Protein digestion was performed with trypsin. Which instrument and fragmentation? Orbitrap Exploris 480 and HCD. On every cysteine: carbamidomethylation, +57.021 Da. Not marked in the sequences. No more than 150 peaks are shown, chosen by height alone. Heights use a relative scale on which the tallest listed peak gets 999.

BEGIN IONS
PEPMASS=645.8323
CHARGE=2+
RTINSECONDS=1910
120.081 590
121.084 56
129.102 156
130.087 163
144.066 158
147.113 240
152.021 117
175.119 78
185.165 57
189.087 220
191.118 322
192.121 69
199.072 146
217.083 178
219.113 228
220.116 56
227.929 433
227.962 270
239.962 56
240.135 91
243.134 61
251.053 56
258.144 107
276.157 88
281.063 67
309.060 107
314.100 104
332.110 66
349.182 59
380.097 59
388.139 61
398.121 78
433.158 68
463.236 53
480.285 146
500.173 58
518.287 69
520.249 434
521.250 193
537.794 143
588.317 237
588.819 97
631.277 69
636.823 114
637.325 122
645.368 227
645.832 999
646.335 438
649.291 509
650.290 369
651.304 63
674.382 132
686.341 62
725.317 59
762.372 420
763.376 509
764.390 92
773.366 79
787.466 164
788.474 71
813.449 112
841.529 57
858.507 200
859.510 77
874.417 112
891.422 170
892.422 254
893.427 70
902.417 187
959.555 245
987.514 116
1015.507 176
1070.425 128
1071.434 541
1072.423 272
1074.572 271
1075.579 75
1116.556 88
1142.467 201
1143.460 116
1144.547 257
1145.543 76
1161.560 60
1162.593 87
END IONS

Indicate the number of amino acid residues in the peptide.
11 amino acid residues.

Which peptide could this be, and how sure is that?
DTDTALRELEK
Estimated confidence: near certain, 99%

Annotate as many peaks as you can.
147.113 y1 | 276.157 y2 | 518.287 y4 | 674.382 y5 | 787.466 y6 | 858.507 y7 | 959.555 y8 | 480.285 y8++ | 1074.572 y9 | 537.794 y9++ | 588.317 y10++ | 217.083 b2 | 332.110 b3 | 433.158 b4 | 902.417 b8 | 1015.507 b9 | 1144.547 b10 | 129.102 y1-H2O | 130.087 y1-NH3 | 258.144 y2-H2O | 199.072 b2-H2O | 314.100 b3-H2O | 189.087 a2 | 987.514 a9 | 1116.556 a10 | 636.823 precursor-H2O++ | 637.325 precursor-NH3++ | 645.832 precursor++ | 588.819 y10++ isotope | 646.335 precursor++ isotope | 788.474 y6 isotope | 859.510 y7 isotope | 1075.579 y9 isotope | 1145.543 b10 isotope